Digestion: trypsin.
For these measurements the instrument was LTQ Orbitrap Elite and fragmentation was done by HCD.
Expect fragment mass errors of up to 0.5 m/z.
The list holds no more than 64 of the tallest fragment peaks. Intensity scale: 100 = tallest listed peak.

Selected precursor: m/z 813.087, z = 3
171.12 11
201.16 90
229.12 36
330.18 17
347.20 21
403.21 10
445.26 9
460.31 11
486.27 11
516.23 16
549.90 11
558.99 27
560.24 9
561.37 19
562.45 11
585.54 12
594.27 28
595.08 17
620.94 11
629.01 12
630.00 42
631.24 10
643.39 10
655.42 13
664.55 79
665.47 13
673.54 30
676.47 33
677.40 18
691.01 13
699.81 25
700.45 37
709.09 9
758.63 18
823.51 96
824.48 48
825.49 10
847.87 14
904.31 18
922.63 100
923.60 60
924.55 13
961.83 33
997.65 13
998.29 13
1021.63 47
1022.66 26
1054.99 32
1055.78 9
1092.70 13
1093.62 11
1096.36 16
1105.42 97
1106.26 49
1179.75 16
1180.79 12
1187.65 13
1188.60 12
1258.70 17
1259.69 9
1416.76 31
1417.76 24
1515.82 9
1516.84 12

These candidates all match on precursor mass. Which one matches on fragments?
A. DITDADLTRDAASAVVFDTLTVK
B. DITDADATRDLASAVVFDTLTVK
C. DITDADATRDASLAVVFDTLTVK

A

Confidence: very strong
Peak assignments:
mz,ion
201.16,a2
229.12,b2
330.18,b3
347.20,y3
445.26,b4
460.31,y4
516.23,b5
558.99,b10++
561.37,y5
585.54,b11-H2O++
594.27,b11++
620.94,b12-H2O++
630.00,b12++
664.55,b13-H2O++
673.54,b13++
676.47,y6
677.40,y6 M+1
709.09,b14++
758.63,b15++
823.51,y7
824.48,y7 M+1
847.87,y16++
904.31,y17++
922.63,y8
923.60,y8 M+1
961.83,y18++
1021.63,y9
1022.66,y9 M+1
1054.99,y20++
1092.70,y10
1105.42,y21++
1179.75,y11
1180.79,y11 M+1
1187.65,b11
1188.60,b11 M+1
1258.70,b12
1259.69,b12 M+1
1416.76,b14
1417.76,b14 M+1
1515.82,b15